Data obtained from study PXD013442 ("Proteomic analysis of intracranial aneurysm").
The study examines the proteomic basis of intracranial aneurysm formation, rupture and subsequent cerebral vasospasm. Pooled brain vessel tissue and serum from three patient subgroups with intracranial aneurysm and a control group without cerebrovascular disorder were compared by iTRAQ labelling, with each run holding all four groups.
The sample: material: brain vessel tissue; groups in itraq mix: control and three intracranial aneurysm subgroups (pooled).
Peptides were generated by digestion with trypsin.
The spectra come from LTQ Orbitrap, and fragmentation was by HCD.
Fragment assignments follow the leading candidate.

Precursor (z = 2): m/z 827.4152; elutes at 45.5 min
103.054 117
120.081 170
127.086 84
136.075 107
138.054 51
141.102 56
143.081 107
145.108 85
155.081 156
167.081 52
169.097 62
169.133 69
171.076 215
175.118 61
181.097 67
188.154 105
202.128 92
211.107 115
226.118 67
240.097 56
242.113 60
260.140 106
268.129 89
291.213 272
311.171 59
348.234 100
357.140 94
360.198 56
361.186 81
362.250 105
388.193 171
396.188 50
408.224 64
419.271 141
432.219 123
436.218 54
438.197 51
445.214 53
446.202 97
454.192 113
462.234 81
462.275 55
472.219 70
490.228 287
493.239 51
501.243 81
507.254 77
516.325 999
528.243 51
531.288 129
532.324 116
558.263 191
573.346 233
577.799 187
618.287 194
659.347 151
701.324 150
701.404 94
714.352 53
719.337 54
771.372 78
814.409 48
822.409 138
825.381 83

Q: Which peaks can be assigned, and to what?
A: 175.118 = y1+; 432.219 = y3+; 531.288 = y4+; 659.347 = y5+; 822.409 = y6+; 260.140 = b1+; 361.186 = b2+; 490.228 = b3+; 618.287 = b4+; 719.337 = b5+; 472.219 = b3-H2O+; 701.324 = b5-H2O+; 814.409 = b6-H2O+; 462.234 = a3+; 136.075 = immonium Y; 145.108 = whole tag

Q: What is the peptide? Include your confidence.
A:
#1 [iTRAQ4plex]-DTEQTLYQVQER 99%